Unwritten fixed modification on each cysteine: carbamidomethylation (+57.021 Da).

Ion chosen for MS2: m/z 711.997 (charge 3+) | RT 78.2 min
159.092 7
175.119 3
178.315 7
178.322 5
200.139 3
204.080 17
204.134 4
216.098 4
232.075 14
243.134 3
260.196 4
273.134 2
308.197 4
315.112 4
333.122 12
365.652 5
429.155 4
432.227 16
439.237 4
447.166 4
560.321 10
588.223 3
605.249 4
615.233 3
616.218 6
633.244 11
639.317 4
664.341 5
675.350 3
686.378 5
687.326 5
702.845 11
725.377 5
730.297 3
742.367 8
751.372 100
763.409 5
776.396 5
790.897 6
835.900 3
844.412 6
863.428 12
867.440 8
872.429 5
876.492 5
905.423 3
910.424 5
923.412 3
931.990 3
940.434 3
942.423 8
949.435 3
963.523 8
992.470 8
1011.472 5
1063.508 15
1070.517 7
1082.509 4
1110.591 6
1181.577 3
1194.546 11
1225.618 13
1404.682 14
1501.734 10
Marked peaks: imm W = 159.092; a(2) = 204.080; y(2) = 204.134; int TN = 216.098; b(2) = 232.075; int PPL = 308.197; b(3)-H2O = 315.112; b(3) = 333.122; b(4)-H2O = 429.155; y(4) = 432.227; int PPLM = 439.237; b(4) = 447.166; y(5) = 560.321; a(5) = 605.249; b(5)-H2O = 615.233; b(5)-NH3 = 616.218; b(5) = 633.244; int PPLMAE = 639.317; y(6) = 675.350; y(13)²⁺ = 702.845; b(6) = 730.297; y(14)-H2O²⁺ = 742.367; y(14)²⁺ = 751.372; y(7) = 776.396; y(15)-NH3²⁺ = 835.900; y(15)²⁺ = 844.412; y(8) = 863.428; b(8)-NH3 = 923.412; b(8) = 940.434; y(9) = 992.470; y(10) = 1063.508; y(11) = 1194.546; y(13) = 1404.682; y(14) = 1501.734
Possible identities:
* CATNWPPLMAESTDKPMGK | 0.99
Elemental formula: C91H144N24O29S3
Calculated mass: 2132.9693 Da
Explained intensity: 70%
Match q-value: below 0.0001
Measured neutral mass: 2132.969 Da
Order not shown by the fragments: C1-A2, P7-L8, P16-M17, G18-K19

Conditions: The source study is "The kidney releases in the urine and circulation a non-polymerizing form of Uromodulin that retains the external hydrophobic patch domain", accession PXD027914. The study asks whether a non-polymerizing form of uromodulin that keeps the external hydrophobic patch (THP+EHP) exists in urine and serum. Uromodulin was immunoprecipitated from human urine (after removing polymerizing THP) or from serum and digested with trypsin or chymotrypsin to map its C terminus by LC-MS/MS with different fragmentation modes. Sample details: organism: Homo sapiens; method: Orbitrap Fusion Lumos, trypsin digest, EThcD. The protein sample was treated with trypsin for digestion. Fragmented using HCD.